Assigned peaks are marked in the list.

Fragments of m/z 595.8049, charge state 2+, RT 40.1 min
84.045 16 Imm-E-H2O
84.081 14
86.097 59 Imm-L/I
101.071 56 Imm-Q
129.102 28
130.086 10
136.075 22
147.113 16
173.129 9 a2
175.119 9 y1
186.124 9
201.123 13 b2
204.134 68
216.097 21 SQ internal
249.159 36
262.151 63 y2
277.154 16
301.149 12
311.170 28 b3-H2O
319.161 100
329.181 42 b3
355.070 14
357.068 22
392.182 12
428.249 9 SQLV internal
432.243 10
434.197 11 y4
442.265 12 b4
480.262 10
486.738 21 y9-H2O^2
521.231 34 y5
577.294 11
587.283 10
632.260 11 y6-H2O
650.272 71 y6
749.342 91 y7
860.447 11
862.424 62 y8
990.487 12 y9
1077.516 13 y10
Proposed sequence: ISQLVESGDSR [0.99]
Modifications: none | Error: +1.1 ppm | Share of listed intensity explained: 61% | Residues the ladder does not order: G8-D9

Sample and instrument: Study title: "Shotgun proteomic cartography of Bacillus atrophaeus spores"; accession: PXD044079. Organism(s): Bacillus atrophaeus ATCC 9372. The sample: strain: ATCC 9372; material: spores; extract: SDS-PAGE single band, trypsin digest. Cleaved with trypsin. The instrument was Q Exactive HF.